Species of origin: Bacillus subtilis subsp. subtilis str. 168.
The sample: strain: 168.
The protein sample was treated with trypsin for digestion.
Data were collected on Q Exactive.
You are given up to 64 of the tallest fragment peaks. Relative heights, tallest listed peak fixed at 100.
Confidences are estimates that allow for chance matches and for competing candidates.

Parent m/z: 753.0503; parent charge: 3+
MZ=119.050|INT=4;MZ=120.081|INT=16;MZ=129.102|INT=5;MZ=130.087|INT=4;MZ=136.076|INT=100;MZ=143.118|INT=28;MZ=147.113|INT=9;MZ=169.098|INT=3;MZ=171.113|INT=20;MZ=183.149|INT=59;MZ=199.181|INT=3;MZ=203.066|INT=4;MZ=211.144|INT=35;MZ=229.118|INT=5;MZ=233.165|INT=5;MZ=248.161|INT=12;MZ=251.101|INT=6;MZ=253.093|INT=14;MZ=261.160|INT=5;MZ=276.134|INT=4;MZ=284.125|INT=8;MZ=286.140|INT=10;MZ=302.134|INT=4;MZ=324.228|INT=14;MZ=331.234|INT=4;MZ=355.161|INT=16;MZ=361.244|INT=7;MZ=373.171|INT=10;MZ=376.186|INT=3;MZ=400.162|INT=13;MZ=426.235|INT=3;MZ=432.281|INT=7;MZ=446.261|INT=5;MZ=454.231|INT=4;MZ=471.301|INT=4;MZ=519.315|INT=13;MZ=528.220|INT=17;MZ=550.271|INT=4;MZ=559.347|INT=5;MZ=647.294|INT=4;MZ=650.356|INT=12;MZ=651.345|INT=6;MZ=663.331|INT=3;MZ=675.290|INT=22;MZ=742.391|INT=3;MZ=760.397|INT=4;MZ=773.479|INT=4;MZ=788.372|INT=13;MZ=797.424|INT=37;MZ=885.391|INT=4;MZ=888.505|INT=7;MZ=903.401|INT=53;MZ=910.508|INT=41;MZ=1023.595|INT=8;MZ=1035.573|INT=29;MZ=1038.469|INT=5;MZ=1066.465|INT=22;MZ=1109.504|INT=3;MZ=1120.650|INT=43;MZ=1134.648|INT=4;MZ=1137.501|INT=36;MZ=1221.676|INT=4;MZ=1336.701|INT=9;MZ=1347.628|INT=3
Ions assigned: 136.08 [immonium Y] | 183.15 [int PI-28] | 903.40 [b7] | 1120.65 [y10] | 910.51 [y8] | 797.42 [y7] | 1137.50 [b9] | 211.14 [int PI] | 1066.47 [b8] | 675.29 [b5] | 528.22 [b4] | 120.08 [immonium F] | 324.23 [int PIL] | 253.09 [b2] | 400.16 [b3] | 788.37 [b6] | 519.32 [y5] | 650.36 [y6] | 248.16 [y2] | 147.11 [y1] | 1023.60 [y9] | 432.28 [y4] | 361.24 [y3] | 229.12 [int LD] | 129.10 [y1-18] | 233.17 [int FL-28] | 261.16 [int FL] | 1038.47 [a8] | 647.29 [a5] | 130.09 [y1-17] | 276.13 [int FQ] | 885.39 [b7-18] | 1347.63 [b11] | 376.19 [int FLD] | 169.10 [int AP] | 1109.50 [a9]
Possible peptides:
#1 DHFQFLDYAPILFMSALTK (prob. 0.99)
Molecular formula: C108H157N23O28S
Calculated mass: 2256.1289 Da
Bond coverage: 17 of 18
Species: Bacillus subtilis
Residues whose order the peaks leave open: D1-H2